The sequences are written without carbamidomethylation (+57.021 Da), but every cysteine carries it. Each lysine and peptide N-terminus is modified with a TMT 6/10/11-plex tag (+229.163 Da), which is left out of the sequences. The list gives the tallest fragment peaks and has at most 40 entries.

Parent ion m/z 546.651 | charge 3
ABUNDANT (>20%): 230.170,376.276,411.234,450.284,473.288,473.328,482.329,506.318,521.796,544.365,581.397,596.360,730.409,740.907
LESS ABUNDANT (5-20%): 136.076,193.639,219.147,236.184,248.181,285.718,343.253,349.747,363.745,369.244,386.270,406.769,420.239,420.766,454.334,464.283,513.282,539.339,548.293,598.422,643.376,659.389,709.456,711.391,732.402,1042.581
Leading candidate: RIVQNSN(+0.98)GYK
Reliability: very strong, 99%
Other contenders: -
Chemical formula: C66[13C]8H122N18[15N]2O21; Calculated monoisotopic mass: 1636.9302 Da; Cleavages seen: 8 of 9; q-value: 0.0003; Protein match: UDP-glucose 6-dehydrogenase (UGDH, O60701); Position in protein: 115-124; Species: Homo sapiens; Measured neutral mass: 1636.931 Da; Residues whose order the peaks leave open: I2-V3
Explained peaks: 596.360 y_3, 376.276 y_1, 521.796 b_7^2, 230.170 tag ion, 581.397 b_3-NH3, 482.329 b_2-NH3, 363.745 b_4^2, 711.391 y_4, 539.339 y_2, 136.076 imm Y, 513.282 b_7-NH3^2, 420.766 b_5^2, 1042.581 b_7, 193.639 b_1^2, 709.456 b_4-NH3, 598.422 b_3, 386.270 b_1, 464.283 b_6^2

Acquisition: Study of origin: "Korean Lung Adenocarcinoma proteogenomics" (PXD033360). The origin of the sample is Homo sapiens. Experimental condition: material: lung tissue; clinical group: never-smoker lung adenocarcinoma without EGFR or ALK alteration; extract: tryptic peptides, high-pH reversed-phase fraction, global proteome; fraction: 5. Peptides were produced with trypsin as the protease. How were the spectra acquired? On Q Exactive, using HCD.